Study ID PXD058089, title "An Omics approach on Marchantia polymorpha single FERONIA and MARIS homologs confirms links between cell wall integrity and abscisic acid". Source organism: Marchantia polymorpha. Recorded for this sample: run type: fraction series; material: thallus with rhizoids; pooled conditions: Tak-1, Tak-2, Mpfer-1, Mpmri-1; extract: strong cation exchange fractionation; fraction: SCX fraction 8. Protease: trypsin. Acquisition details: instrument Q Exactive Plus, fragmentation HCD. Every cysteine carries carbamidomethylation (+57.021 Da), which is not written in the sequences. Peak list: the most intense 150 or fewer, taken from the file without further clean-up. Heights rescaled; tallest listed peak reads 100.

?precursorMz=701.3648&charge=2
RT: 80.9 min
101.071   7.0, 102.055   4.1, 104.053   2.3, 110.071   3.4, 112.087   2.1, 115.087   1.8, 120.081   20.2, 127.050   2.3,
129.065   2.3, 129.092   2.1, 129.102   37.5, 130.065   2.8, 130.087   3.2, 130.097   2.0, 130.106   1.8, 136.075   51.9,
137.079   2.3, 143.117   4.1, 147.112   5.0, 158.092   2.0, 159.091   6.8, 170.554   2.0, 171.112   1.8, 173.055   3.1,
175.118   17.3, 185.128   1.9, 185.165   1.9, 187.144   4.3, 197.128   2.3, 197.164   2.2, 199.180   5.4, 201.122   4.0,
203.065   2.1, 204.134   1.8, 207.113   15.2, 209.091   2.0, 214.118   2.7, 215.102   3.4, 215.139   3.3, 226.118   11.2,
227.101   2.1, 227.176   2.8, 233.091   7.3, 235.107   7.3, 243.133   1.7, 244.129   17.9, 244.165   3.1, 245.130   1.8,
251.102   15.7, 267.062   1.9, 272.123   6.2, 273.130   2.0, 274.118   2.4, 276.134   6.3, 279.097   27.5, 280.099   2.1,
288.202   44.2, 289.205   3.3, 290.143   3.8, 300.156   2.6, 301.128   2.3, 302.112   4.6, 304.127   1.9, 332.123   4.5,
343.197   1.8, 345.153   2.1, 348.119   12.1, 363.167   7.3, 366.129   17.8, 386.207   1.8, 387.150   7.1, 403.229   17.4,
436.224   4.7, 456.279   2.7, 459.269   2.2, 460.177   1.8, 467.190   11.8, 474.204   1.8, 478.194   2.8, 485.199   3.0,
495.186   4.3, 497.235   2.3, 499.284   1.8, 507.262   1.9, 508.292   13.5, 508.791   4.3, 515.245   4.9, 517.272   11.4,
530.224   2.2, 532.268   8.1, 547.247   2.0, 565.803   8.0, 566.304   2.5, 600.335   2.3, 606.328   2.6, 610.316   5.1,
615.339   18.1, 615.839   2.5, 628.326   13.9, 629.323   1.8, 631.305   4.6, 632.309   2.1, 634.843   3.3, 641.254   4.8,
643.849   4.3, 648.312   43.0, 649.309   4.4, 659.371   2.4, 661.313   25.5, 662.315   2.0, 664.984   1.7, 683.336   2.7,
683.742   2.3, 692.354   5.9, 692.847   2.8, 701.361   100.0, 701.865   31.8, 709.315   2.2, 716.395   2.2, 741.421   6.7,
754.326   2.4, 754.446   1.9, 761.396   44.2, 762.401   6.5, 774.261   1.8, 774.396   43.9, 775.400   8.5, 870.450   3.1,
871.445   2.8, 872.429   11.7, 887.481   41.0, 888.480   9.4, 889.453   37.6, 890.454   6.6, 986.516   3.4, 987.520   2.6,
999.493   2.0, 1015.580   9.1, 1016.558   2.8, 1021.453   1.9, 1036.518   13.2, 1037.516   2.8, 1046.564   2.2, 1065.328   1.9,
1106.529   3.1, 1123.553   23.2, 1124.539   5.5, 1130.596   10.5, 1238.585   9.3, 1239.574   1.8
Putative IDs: {"GDVDKLIEELRD": "99%"}
Elemental formula: C59H100N16O23
Precursor mass error: +0.2 ppm
Bonds covered: 10 of 11
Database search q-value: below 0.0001
Neutral mass: 1400.715 Da
What each peak is: E immonium 102.055, R-NH3 immonium 112.087, b2 173.055, a3 244.129, a3 isotope 245.130, b3 272.123, y2 290.143, VDK internal 343.197, y3-NH3 386.207, b4 387.150, y3 403.229, VDKL internal 456.279, b5-H2O 497.235, y8-H2O^2 499.284, y8^2 508.292, y8^2 isotope 508.791, b5 515.245, y4 532.268, y9^2 565.803, y9^2 isotope 566.304, a6 600.335, y10-H2O^2 606.328, b6-H2O 610.316, y10^2 615.339, y10^2 isotope 615.839, b6 628.326, b11^2 634.843, y5 661.313, y5 isotope 662.315, prec-H2O^2 692.354, prec^2 701.361, prec^2 isotope 701.865, y6 774.396, y6 isotope 775.400, b8 870.450, y7 887.481, y7 isotope 888.480, b9 999.493, y8 1015.580, y9 1130.596
Probable co-eluting peptide: YDSFQIMNDIR/2 at m/z 701.33, with y1 175.118, b2 279.097, y2 288.202, b3 366.129, y4 517.272, b5 641.254, y5 648.312, y6 761.396, y7 889.453, y8 1036.518, y9 1123.553, y10 1238.585